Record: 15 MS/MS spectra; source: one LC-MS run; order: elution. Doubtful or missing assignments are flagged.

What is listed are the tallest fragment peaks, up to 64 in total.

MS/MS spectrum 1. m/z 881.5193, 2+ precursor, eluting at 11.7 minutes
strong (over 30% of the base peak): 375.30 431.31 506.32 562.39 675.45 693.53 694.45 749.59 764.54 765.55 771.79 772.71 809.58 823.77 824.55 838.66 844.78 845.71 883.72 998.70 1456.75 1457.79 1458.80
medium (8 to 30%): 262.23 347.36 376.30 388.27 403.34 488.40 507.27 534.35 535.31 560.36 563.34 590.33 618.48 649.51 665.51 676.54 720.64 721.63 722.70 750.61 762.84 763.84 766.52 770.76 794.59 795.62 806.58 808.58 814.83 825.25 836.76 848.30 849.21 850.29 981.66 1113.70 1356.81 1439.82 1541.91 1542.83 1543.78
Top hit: (itraq8)-TATADDK(itraq8)K(itraq8) (weak)
Assignments:
* 883.72 = y2
* 998.70 = y3
* 1113.70 = y4
* 1356.81 = y7
* 649.51 = b4
* 764.54 = b5
* 981.66 = y3-NH3
* 560.36 = b3-H2O
* 765.55 = b5 iso1

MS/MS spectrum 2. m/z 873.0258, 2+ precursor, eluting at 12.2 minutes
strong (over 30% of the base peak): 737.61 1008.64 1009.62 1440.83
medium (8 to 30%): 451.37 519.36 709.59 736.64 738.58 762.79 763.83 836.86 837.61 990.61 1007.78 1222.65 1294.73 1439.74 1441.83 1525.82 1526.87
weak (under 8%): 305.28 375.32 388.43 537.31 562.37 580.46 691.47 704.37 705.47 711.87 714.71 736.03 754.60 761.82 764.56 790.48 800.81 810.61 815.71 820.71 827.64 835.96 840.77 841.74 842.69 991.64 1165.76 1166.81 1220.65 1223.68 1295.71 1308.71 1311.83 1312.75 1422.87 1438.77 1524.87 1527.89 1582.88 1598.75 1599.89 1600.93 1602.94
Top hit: (itraq8)-K(itraq8)PTTEEK(itraq8) (moderate)
Assignments:
* 451.37 = y1
* 580.46 = y2
* 810.61 = y4
* 1008.64 = y6
* 737.61 = b1
* 1165.76 = b5
* 1294.73 = b6
* 562.37 = y2-H2O
* 691.47 = y3-H2O
* 990.61 = y6-H2O
* 709.59 = a1
* 738.58 = b1 iso1
* 1009.62 = y6 iso1
* 1166.81 = b5 iso1
* 1295.71 = b6 iso1

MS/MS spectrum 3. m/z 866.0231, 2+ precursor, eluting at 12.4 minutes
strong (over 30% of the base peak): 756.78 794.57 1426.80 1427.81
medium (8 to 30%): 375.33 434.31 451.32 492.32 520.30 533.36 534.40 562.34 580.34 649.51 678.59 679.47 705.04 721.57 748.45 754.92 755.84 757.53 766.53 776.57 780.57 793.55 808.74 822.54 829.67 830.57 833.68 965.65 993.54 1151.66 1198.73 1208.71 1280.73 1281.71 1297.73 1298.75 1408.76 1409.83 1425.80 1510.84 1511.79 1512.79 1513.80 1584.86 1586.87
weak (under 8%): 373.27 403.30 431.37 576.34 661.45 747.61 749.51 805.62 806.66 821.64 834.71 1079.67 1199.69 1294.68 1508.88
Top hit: (itraq8)-EVK(itraq8)GEEK(itraq8) (weak)
Assignments:
* 451.32 = y1
* 580.34 = y2
* 766.53 = y4
* 1198.73 = y5
* 1297.73 = y6
* 649.51 = y6++
* 434.31 = b1
* 533.36 = b2
* 965.65 = b3
* 1151.66 = b5
* 576.34 = b5++
* 1280.73 = b6
* 562.34 = y2-H2O
* 748.45 = y4-H2O
* 1199.69 = y5 iso1
* 1281.71 = b6 iso1
* 1298.75 = y6 iso1

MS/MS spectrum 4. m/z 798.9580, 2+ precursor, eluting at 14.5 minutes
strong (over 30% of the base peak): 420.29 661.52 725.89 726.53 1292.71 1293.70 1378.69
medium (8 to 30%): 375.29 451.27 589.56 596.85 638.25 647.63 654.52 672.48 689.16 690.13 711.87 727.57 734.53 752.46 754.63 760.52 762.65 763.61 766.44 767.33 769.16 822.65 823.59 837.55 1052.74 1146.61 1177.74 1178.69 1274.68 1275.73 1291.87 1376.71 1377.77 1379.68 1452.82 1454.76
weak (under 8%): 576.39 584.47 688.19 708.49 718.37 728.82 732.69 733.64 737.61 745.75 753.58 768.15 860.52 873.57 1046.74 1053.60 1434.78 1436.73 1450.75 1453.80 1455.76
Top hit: no reliable match

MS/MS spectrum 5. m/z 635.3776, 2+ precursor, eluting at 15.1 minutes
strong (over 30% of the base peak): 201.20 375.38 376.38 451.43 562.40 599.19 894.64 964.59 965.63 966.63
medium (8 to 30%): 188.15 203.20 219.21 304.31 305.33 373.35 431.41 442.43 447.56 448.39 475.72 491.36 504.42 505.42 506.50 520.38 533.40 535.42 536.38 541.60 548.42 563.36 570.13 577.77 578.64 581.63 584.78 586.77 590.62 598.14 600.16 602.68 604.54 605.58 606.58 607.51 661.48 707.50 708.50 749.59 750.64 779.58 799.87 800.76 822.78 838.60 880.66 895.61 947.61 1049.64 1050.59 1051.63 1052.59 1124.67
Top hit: no confident match

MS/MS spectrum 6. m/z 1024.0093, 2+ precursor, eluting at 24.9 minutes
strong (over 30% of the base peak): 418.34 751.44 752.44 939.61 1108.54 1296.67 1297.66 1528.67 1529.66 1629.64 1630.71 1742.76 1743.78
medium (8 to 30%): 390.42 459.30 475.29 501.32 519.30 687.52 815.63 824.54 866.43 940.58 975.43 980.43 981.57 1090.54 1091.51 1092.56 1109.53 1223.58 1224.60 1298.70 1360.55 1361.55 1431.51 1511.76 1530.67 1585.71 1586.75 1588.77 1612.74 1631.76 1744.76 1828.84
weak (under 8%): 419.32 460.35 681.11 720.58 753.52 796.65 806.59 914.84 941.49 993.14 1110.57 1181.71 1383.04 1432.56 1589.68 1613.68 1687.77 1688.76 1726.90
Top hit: (itraq8)-ITPAHDQNDYEVGQR (very strong)
Precursor error: -1.6 ppm; Intensity explained: 82%
Assignments:
* 459.30 = y4
* 751.44 = y6
* 866.43 = y7
* 980.43 = y8
* 1108.54 = y9
* 1223.58 = y10
* 1360.55 = y11
* 681.11 = y11++
* 1431.51 = y12
* 1528.67 = y13
* 1629.64 = y14
* 815.63 = y14++
* 418.34 = b1
* 519.30 = b2
* 687.52 = b4
* 824.54 = b5
* 939.61 = b6
* 1181.71 = b8
* 1296.67 = b9
* 1588.77 = b11
* 1687.77 = b12
* 1090.54 = y9-H2O
* 1091.51 = y9-NH3
* 1511.76 = y13-NH3
* 1612.74 = y14-NH3
* 501.32 = b2-H2O
* 806.59 = b5-H2O
* 1726.90 = b13-H2O
* 390.42 = a1
* 796.65 = a5
* 419.32 = b1 iso1
* 460.35 = y4 iso1
* 752.44 = y6 iso1
* 940.58 = b6 iso1
* 981.57 = y8 iso1
* 1092.56 = y9-NH3 iso1
* 1109.53 = y9 iso1
* 1224.60 = y10 iso1
* 1297.66 = b9 iso1
* 1361.55 = y11 iso1
* 1432.56 = y12 iso1
* 1529.66 = y13 iso1
* 1589.68 = b11 iso1
* 1613.68 = y14-NH3 iso1
* 1630.71 = y14 iso1
* 1688.76 = b12 iso1

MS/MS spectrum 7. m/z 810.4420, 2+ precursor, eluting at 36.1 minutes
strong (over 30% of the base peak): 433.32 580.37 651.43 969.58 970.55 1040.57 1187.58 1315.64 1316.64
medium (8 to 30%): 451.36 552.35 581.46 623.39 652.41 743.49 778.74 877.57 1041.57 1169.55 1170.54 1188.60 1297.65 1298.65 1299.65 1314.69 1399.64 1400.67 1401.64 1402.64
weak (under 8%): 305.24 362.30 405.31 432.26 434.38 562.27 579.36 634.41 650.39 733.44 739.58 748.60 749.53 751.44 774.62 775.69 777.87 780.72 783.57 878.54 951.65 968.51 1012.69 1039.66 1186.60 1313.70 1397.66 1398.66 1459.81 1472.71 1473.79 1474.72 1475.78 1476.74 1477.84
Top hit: (itraq8)-QFAPEYEK(itraq8) (very strong)
Precursor error: -7.5 ppm; Intensity explained: 60%
Assignments:
* 451.36 = y1
* 743.49 = y3
* 969.58 = y5
* 1040.57 = y6
* 1187.58 = y7
* 433.32 = b1
* 651.43 = b3
* 748.60 = b4
* 877.57 = b5
* 1169.55 = b7
* 951.65 = y5-H2O
* 562.27 = b2-H2O
* 634.41 = b3-NH3
* 405.31 = a1
* 552.35 = a2
* 623.39 = a3
* 580.37 = y2 or b2
* 652.41 = b3 iso1
* 878.54 = b5 iso1
* 970.55 = y5 iso1
* 1041.57 = y6 iso1
* 1170.54 = b7 iso1
* 1188.60 = y7 iso1

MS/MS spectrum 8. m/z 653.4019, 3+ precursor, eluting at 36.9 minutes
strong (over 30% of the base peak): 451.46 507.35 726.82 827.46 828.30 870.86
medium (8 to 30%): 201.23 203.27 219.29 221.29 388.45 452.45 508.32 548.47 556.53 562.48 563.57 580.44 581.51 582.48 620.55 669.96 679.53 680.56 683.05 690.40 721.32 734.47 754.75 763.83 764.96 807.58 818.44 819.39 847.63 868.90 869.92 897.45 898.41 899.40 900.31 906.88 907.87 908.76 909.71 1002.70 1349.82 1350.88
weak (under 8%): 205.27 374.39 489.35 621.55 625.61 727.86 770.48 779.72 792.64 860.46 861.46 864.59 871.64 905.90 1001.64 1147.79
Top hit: (itraq8)-SDLGGIK(itraq8)VEK(itraq8) (strong)
Precursor error: -7.0 ppm; Intensity explained: 32%
Assignments:
* 451.46 = y1
* 580.44 = y2
* 679.53 = y3
* 556.53 = y4++
* 669.96 = y7++
* 726.82 = y8++
* 507.35 = b2
* 620.55 = b3
* 734.47 = b5
* 847.63 = b6
* 690.40 = b8++
* 754.75 = b9++
* 562.48 = y2-H2O
* 489.35 = b2-H2O
* 452.45 = y1 iso1
* 508.32 = b2 iso1
* 581.51 = y2 iso1
* 621.55 = b3 iso1
* 680.56 = y3 iso1

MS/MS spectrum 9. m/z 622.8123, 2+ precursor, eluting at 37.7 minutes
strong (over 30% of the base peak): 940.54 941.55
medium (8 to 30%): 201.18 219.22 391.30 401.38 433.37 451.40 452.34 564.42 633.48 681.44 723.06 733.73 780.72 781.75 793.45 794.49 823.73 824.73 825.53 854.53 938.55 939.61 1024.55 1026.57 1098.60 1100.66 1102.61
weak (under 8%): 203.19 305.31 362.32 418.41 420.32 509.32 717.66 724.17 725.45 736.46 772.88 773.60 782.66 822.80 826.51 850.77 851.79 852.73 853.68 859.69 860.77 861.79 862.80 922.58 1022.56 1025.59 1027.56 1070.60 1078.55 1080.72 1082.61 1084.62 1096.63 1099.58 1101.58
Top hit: (itraq8)-FC(cam)LESER (strong)
Precursor error: -5.9 ppm; Intensity explained: 13%
Assignments:
* 391.30 = y3
* 633.48 = y5
* 793.45 = y6
* 452.34 = b1
* 725.45 = b3
* 854.53 = b4
* 1070.60 = b6
* 794.49 = y6 iso1

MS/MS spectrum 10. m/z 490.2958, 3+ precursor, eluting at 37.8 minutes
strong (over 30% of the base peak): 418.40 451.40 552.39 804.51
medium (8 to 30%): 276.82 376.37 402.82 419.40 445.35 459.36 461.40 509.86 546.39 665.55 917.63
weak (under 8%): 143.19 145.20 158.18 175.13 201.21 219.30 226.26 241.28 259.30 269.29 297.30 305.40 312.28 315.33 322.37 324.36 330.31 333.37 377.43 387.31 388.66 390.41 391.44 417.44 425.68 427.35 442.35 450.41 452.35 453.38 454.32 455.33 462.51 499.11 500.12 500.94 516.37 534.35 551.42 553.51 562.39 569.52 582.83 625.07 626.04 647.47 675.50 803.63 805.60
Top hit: (itraq8)-LQEEITK(itraq8) (strong); (itraq8)-LQEELTK(itraq8) (very weak)
These differ only by I and L, which have the same mass.
Precursor error: -7.0 ppm; Intensity explained: 71%
Assignments for the leading candidate:
* 451.40 = y1
* 552.39 = y2
* 276.82 = y2++
* 665.55 = y3
* 333.37 = y3++
* 418.40 = b1
* 546.39 = b2
* 675.50 = b3
* 804.51 = b4
* 402.82 = b4++
* 917.63 = b5
* 459.36 = b5++
* 509.86 = b6++
* 534.35 = y2-H2O
* 450.41 = b5-H2O++
* 500.94 = b6-H2O++
* 390.41 = a1
* 419.40 = b1 iso1
* 452.35 = y1 iso1
* 553.51 = y2 iso1
* 805.60 = b4 iso1

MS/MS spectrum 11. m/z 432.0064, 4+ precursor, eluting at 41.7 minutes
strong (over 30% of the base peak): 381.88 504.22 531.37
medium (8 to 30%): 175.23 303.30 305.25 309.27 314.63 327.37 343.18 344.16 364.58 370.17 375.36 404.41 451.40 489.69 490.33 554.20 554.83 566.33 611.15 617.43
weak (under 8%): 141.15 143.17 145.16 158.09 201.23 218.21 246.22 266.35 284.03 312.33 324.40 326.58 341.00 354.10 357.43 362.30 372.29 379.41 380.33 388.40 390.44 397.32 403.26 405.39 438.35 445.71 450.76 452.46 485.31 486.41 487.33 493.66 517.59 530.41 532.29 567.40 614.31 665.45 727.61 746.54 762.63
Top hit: (itraq8)-LK(itraq8)EELEEAR (strong)
Precursor error: +2.0 ppm; Intensity explained: 22%
Assignments:
* 175.23 = y1
* 246.22 = y2
* 375.36 = y3
* 504.22 = y4
* 617.43 = y5
* 309.27 = y5++
* 746.54 = y6
* 438.35 = y7++
* 490.33 = b3++
* 554.83 = b4++
* 390.44 = a1

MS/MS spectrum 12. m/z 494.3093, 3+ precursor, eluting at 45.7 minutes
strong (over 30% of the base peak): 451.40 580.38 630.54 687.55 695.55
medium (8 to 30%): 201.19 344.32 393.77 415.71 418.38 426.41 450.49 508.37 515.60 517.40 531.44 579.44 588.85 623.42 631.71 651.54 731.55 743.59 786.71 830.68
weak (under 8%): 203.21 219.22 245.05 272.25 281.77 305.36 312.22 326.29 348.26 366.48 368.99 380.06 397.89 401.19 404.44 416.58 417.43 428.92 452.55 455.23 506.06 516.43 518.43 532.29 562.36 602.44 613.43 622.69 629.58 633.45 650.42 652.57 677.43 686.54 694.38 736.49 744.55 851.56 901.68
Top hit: (itraq8)-LLVGVDEK(itraq8) (very strong)
Precursor error: -4.1 ppm; Intensity explained: 51%
Assignments:
* 451.40 = y1
* 580.38 = y2
* 695.55 = y3
* 397.89 = y4++
* 851.56 = y5
* 426.41 = y5++
* 418.38 = b1
* 531.44 = b2
* 630.54 = b3
* 687.55 = b4
* 344.32 = b4++
* 786.71 = b5
* 393.77 = b5++
* 901.68 = b6
* 677.43 = y3-H2O
* 452.55 = y1 iso1
* 532.29 = b2 iso1
* 631.71 = b3 iso1

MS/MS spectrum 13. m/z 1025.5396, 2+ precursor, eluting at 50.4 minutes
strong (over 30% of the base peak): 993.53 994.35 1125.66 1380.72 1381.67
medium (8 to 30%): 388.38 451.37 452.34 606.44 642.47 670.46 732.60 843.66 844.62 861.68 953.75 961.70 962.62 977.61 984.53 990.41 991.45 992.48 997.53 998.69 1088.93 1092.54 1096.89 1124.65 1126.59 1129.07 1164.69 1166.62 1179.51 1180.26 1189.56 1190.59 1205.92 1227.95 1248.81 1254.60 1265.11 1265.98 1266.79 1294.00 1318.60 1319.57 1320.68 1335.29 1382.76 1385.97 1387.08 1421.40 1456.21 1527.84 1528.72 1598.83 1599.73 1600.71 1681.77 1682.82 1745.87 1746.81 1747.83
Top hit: (itraq8)-M(ox)AFPC(cam)FDEPALK(itraq8) (strong)
Precursor error: +5.9 ppm; Intensity explained: 30%
Assignments:
* 451.37 = y1
* 732.60 = y4
* 861.68 = y5
* 1380.72 = y9
* 1527.84 = y10
* 1598.83 = y11
* 452.34 = b1
* 670.46 = b3
* 1189.56 = b7
* 1318.60 = b8
* 1599.73 = b11
* 642.47 = a3
* 1190.59 = b7 iso1
* 1319.57 = b8 iso1
* 1381.67 = y9 iso1
* 1528.72 = y10 iso1
* 1600.71 = b11 iso1

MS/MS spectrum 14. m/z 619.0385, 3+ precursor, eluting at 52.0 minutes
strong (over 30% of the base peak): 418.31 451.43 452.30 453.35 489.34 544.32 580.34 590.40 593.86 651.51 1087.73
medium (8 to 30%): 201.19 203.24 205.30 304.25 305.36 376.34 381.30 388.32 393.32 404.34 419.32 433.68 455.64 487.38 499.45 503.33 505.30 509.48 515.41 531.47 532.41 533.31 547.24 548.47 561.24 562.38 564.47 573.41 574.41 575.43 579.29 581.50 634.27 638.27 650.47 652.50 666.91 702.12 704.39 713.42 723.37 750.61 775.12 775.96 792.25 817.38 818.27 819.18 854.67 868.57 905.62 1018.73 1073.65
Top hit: (itraq8)-ASESLILSVAEK(itraq8) (strong)
Precursor error: +0.7 ppm; Intensity explained: 34%
Assignments:
* 451.43 = y1
* 580.34 = y2
* 651.51 = y3
* 750.61 = y4
* 376.34 = b1
* 905.62 = b6
* 1018.73 = b7
* 562.38 = y2-H2O
* 574.41 = b3-H2O
* 1087.73 = b8-H2O
* 544.32 = b8-H2O++
* 593.86 = b9-H2O++
* 564.47 = a3
* 581.50 = y2 iso1
* 652.50 = y3 iso1

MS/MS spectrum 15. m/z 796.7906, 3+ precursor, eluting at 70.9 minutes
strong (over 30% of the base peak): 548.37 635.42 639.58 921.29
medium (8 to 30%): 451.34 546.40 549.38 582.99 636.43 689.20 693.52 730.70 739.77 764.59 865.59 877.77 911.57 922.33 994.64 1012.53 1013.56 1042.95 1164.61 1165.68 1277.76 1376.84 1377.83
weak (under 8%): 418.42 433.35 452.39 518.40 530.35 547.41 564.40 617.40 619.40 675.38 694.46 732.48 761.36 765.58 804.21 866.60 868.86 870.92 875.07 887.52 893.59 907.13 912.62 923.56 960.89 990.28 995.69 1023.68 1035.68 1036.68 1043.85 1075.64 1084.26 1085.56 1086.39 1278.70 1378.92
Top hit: (itraq8)-QLFTAGLELVTEFSPK(itraq8) (very strong)
Precursor error: -2.6 ppm; Intensity explained: 82%
Assignments:
* 451.34 = y1
* 548.37 = y2
* 635.42 = y3
* 911.57 = y5
* 1012.53 = y6
* 546.40 = b2
* 693.52 = b3
* 865.59 = b5
* 1035.68 = b7
* 1164.61 = b8
* 582.99 = b8++
* 1277.76 = b9
* 639.58 = b9++
* 1376.84 = b10
* 689.20 = b10++
* 739.77 = b11++
* 804.21 = b12++
* 877.77 = b13++
* 921.29 = b14++
* 530.35 = y2-H2O
* 617.40 = y3-H2O
* 893.59 = y5-H2O
* 994.64 = y6-H2O
* 675.38 = b3-H2O
* 730.70 = b11-H2O++
* 518.40 = a2
* 452.39 = y1 iso1
* 549.38 = y2 iso1
* 636.43 = y3 iso1
* 694.46 = b3 iso1
* 866.60 = b5 iso1
* 912.62 = y5 iso1
* 995.69 = y6-H2O iso1
* 1013.56 = y6 iso1
* 1036.68 = b7 iso1
* 1165.68 = b8 iso1
* 1278.70 = b9 iso1
* 1377.83 = b10 iso1

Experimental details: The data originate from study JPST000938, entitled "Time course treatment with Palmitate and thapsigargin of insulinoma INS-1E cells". The material is from Rattus rattus. Recorded for this sample: material: INS-1E insulinoma cells; strain: INS-1E. Enzymatic digestion was performed using trypsin. The spectra come from LTQ Orbitrap Velos, and fragmentation was by CID. Fragment tolerance: 0.5 m/z.